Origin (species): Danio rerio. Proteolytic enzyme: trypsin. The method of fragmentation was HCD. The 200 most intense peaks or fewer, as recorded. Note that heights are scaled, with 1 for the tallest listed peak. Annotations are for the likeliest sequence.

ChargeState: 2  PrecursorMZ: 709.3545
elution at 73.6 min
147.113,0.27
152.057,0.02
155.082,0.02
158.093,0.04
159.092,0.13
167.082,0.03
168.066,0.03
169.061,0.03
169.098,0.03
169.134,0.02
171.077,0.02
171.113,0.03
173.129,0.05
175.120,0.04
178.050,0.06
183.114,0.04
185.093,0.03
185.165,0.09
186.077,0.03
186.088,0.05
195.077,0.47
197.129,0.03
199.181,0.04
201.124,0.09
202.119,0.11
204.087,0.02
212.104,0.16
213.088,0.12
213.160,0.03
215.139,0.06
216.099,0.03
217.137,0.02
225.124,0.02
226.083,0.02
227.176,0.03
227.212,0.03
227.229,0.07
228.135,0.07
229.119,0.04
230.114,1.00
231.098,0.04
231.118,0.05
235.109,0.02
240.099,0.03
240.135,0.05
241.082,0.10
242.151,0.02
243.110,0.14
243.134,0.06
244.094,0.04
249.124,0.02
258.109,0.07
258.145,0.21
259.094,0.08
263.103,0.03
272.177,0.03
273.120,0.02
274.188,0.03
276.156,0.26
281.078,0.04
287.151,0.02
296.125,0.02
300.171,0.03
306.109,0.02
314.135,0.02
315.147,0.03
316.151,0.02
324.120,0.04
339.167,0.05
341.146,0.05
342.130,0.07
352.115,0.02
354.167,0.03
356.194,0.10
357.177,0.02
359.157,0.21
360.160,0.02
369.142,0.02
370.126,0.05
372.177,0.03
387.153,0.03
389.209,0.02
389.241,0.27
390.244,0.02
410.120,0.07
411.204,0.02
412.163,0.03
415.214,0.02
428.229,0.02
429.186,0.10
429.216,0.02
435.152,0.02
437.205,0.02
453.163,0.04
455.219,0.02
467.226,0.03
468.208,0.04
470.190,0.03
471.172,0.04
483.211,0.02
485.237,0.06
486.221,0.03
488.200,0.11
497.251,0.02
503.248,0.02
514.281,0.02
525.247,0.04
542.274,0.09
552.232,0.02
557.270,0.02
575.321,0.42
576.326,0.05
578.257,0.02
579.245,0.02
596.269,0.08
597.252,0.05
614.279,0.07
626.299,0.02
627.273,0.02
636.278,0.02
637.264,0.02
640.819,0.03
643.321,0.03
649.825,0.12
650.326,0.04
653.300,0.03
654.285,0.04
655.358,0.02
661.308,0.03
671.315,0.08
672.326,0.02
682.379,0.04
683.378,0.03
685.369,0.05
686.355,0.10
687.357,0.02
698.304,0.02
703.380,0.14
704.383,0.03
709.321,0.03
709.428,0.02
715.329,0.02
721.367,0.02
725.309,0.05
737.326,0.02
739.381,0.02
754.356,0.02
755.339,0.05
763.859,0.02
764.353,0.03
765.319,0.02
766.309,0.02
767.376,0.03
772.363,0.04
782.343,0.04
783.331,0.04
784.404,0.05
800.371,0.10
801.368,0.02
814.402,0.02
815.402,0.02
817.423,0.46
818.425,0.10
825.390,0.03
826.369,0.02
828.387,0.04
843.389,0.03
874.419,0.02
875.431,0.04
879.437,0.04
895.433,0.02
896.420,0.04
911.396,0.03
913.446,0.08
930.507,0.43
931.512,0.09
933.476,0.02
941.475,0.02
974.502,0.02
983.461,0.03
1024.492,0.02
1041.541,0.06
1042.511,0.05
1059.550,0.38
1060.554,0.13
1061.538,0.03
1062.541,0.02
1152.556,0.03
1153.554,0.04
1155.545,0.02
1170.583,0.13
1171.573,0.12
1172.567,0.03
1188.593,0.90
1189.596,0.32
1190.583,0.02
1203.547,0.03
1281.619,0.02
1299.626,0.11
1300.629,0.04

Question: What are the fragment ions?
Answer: y1 at 147.113, y2 at 276.156, y3 at 389.241, y4 at 575.321, y5 at 703.380, y6 at 817.423, y7 at 930.507, y8 at 1059.550, y9 at 1188.593, b2 at 230.114, b3 at 359.157, b4 at 488.200, b6 at 715.329, b7 at 843.389, y2-H2O at 258.145, y5-H2O at 685.369, y5-NH3 at 686.355, y8-H2O at 1041.541, y9-H2O at 1170.583, y10-NH3 at 1299.626, y10-H2O++ at 649.825, b2-H2O at 212.104, b2-NH3 at 213.088, b3-H2O at 341.146, b3-NH3 at 342.130, b4-H2O at 470.190, b4-NH3 at 471.172, b6-NH3 at 698.304, a2 at 202.119, internal EL-CO at 215.139, internal EL-H2O at 225.124, internal LN at 228.135, internal EE-CO at 231.098, internal QE-H2O at 240.099, internal EE-H2O at 241.082, internal NQ at 243.110, internal EL at 243.134, internal QE at 258.109, internal EE at 259.094, internal WL-CO at 272.177, internal QW-CO at 287.151, internal WL at 300.171, internal QW at 315.147, internal ELN-H2O at 339.167, internal EEL-H2O at 354.167, internal LNQ at 356.194, internal ELN at 357.177, internal QEE-H2O at 369.142, internal EEL at 372.177, internal QEE at 387.153, internal WLE-H2O at 411.204, internal QWL at 428.229, internal NQW at 429.186, internal WLE at 429.216, internal ELNQ at 485.237, internal EELN at 486.221, internal LNQW at 542.274, internal QWLE at 557.270, imm W at 159.092, b2 13C at 231.118, b3 13C at 360.160, y3 13C at 390.244, y4 13C at 576.326, y10-H2O++ 13C at 650.326, y5-NH3 13C at 687.357, y5 13C at 704.383, y6 13C at 818.425, y7 13C at 931.512, y8 13C at 1060.554, y9 13C at 1189.596, y10-NH3 13C at 1300.629

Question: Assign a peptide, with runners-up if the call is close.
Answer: TQEELNQWLEK
Reliability: secure, 99%

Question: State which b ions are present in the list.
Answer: b2, b3, b4, b6 and b7.

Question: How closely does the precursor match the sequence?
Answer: m/z (calc) = 709.3515; error = +4.2 ppm.

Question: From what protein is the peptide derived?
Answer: Coiled-coil-helix-coiled-coil-helix domain containing 3a isoform X1 (chchd3a, A0AC58J6A6), residues 253 to 263.

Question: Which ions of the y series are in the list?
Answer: y1, y2, y3, y4, y5, y6, y7, y8 and y9.